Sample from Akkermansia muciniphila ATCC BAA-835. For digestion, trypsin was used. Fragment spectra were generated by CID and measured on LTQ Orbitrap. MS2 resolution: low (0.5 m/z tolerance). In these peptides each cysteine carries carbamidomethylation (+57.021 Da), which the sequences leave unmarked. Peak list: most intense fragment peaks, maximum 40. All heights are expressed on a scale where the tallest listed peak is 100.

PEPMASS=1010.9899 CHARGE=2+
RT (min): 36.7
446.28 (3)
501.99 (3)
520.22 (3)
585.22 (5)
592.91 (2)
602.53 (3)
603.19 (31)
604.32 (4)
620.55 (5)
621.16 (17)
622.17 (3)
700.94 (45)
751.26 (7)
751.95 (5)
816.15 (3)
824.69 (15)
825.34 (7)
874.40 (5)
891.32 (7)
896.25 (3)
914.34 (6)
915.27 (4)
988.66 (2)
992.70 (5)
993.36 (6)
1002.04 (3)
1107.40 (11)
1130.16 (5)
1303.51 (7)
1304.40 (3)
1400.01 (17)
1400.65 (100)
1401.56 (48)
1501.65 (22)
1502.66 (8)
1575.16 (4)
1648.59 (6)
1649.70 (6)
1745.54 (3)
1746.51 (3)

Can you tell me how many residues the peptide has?
Residue count: 19.

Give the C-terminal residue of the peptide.
Arginine [R].

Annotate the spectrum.
1400.65	y13+
1401.56	y13+ iso1
700.94	y13++
603.19	b6-H2O+
1501.65	y14+
621.16	b6+
824.69	y15++
1107.40	y10+
1502.66	y14+ iso1
891.32	y8+
751.26	y14++
1303.51	y12+
1649.70	y15+ iso1
914.34	b9+
1648.59	y15+
604.32	b6-H2O+ iso1
915.27	b9+ iso1
622.17	b6+ iso1
446.28	y4+
896.25	b9-H2O+
1002.04	parent-H2O++
501.99	b5-H2O+
1304.40	y12+ iso1
520.22	b5+

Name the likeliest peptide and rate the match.
DGTVFTPPVTDGCLDGITR, 0.99